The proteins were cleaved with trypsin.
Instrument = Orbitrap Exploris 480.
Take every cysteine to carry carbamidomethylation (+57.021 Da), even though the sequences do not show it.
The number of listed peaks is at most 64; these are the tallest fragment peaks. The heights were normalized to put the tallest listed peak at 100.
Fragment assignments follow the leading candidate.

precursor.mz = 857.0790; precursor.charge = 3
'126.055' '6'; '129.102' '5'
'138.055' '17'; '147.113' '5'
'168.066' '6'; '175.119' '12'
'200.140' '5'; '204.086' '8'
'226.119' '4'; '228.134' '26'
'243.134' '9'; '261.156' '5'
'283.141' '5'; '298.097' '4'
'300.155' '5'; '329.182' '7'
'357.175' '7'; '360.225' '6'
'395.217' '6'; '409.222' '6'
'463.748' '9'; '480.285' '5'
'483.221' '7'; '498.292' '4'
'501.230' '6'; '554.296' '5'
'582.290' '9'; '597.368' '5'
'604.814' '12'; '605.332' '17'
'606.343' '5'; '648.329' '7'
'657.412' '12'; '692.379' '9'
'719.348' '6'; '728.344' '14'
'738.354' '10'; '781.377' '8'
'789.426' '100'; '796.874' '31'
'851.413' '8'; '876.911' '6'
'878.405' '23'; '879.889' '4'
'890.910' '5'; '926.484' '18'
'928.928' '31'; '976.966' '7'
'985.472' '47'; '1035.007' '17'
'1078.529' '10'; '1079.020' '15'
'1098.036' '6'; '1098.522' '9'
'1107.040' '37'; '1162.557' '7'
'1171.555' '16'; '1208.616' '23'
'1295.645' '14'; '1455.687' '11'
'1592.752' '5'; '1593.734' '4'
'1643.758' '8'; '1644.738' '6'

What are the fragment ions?
175.119 → y1 +R
409.222 → y3 +SF
692.379 → y6 +SPV
789.426 → y7 +P
395.217 → y7(2+)
926.484 → y8 +H
463.748 → y8(2+)
1208.616 → y11 +PGQ
604.814 → y11(2+)
1295.645 → y12 +S
648.329 → y12(2+)
1455.687 → y13 +C
728.344 → y13(2+)
1592.752 → y14 +H
796.874 → y14(2+)
878.405 → y15(2+) +Y
928.928 → y16(2+) +T
985.472 → y17(2+) +L
1035.007 → y18(2+) +V
1078.529 → y19(2+) +S
1107.040 → y20(2+) +G
1171.555 → y21(2+) +E
781.377 → y21(3+)
228.134 → b3 +GGL
357.175 → b4 +E
501.230 → b6 +GS
1643.758 → b16
890.910 → b17(2+) +H
719.348 → y13-H2O(2+)
976.966 → y17-NH3(2+)
1098.036 → y20-H2O(2+)
1098.522 → y20-NH3(2+)
1162.557 → y21-H2O(2+)
483.221 → b6-H2O
582.290 → b7-H2O
200.140 → a3
329.182 → a4
851.413 → precursor-NH3(3+)
243.134 → int. LE
283.141 → int. PGQ
298.097 → int. HC
300.155 → int. GLE

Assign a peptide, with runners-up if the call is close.
GGLEGSVLTYHCSPGQHPSPVSFR [near certain, 99%]